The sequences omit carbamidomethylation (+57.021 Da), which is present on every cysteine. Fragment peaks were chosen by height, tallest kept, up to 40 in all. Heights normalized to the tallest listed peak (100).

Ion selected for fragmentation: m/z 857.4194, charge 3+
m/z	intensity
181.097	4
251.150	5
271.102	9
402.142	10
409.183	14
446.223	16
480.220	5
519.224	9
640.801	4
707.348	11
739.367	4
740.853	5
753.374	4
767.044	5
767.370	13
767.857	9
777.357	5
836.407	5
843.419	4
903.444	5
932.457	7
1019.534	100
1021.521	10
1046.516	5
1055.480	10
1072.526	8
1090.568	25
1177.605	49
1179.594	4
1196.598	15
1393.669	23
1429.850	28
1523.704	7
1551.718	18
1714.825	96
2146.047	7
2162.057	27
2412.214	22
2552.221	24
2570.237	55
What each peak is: y9 (1019.534), precursor (2570.237), y11 (1177.605), y19 (2162.057), y10 (1090.568), y21 (2412.214), b13 (1551.718), b3 (409.183), b6 (707.348), b13-NH3^2 (767.857), y19-H2O^2 (1072.526), y16^2 (932.457), b4 (480.220), y20^3 (767.044), internal LH (251.150), y13^2 (739.367)
Call: [Carbamyl]-DLHANIKEEYHSAPGLAMLFDR (prob. 0.25)
Precursor neutral mass: 2569.236 Da

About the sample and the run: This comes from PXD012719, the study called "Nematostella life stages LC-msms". Taxon: Nematostella vectensis. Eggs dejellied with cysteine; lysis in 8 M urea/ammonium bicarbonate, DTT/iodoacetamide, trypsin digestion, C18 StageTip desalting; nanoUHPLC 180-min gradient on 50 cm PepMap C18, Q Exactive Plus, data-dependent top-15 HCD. Enzyme used for proteolysis: trypsin. The software merged each recognised isotope cluster into one peak at charge 1.